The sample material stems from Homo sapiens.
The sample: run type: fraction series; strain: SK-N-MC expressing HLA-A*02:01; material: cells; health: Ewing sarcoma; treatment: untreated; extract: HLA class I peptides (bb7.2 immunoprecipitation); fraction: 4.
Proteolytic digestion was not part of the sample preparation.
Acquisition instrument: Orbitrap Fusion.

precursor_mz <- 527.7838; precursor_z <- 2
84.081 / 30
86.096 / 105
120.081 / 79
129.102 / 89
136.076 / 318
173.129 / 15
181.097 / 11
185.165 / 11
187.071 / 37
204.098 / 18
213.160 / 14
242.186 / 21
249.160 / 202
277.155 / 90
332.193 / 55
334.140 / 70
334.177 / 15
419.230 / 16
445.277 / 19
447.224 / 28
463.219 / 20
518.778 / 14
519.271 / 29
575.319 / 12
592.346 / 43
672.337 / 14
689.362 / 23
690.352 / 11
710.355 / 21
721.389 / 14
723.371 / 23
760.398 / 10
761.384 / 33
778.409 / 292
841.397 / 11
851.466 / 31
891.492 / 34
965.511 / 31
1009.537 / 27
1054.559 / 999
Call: YLGEFLKNA
ID confidence: 0.99
Mods: none; Formula: C50H75N11O14; Theoretical neutral mass: 1053.5495 Da; Mass error: +3.4 ppm; Matched intensity: 91%; Source protein: Headcase protein homolog (HECA, Q9UBI9); Protein positions: 293-301; Protein's organism: Homo sapiens; Measured neutral mass: 1053.553 Da; Residues whose order the peaks leave open: none
Annotated peaks:
parent: 1054.56
Y immonium: 136.08
y7: 778.41
a2: 249.16
L/I immonium: 86.10
b2: 277.16
F immonium: 120.08
GEF internal: 334.14
y3: 332.19
y5: 592.35
y2-NH3: 187.07
y8: 891.49
y7-NH3: 761.38
b8: 965.51
b7: 851.47
K-NH3 immonium: 84.08
parent-NH3²⁺: 519.27
LGEF internal: 447.22
b6: 723.37
LK internal: 242.19
b4: 463.22
y4: 445.28
y2: 204.10
b3: 334.18
parent-H2O²⁺: 518.78
y6: 721.39
y5-NH3: 575.32
y7-H2O: 760.40